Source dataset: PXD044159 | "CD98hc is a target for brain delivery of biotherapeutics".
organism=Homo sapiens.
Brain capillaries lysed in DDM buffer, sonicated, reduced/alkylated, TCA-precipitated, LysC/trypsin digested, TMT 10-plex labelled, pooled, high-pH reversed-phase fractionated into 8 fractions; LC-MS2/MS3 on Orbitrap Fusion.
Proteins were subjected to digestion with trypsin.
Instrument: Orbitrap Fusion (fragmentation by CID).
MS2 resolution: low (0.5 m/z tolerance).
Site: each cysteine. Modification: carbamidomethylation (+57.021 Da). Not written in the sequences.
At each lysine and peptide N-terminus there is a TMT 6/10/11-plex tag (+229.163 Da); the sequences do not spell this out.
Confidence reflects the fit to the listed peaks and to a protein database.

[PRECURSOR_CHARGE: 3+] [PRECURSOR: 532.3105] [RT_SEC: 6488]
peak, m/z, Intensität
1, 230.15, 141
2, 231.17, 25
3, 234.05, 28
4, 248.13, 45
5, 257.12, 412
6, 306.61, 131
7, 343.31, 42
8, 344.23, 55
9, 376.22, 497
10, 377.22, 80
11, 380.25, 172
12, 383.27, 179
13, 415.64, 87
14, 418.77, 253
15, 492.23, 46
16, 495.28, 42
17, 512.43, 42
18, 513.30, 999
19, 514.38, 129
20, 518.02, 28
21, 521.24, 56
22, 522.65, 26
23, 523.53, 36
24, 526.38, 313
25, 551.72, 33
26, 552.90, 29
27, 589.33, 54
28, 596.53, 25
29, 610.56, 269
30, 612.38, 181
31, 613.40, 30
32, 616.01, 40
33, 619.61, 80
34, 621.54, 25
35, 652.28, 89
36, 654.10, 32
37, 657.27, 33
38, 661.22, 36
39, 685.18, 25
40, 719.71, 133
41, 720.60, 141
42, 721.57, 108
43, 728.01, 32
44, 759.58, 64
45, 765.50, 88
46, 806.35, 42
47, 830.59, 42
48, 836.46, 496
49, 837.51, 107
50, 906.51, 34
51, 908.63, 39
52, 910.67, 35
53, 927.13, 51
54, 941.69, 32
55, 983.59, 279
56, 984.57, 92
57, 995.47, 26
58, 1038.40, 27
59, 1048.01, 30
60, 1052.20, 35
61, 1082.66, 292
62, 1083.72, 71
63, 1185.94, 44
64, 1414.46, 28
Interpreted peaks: 257.12: y2(2+), 306.61: y3(2+), 376.22: y1, 377.22: y1+i, 380.25: y4(2+), 383.27: b4(2+), 415.64: y5(2+), 418.77: b5(2+), 492.23: b6(2+), 495.28: y2-18, 513.30: y2, 514.38: y2+i, 521.24: b2, 526.38: precursor-18(3+), 610.56: b8(2+), 612.38: y3, 613.40: y3+i, 652.28: b3, 759.58: y4, 765.50: b4, 830.59: y5, 836.46: b5, 837.51: b5+i, 983.59: b6, 984.57: b6+i, 1082.66: b7, 1083.72: b7+i
Putative peptide: YQMLAFVHK (prob. 99%)
Modifications: only the fixed ones
Elemental formula: C70[13C]8H121N15[15N]2O16S
Monoisotopic mass: 1593.9107 Da
Bond coverage: 7 of 8
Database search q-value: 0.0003
Organism: Homo sapiens
Order not fixed by the main ion series: Y1-Q2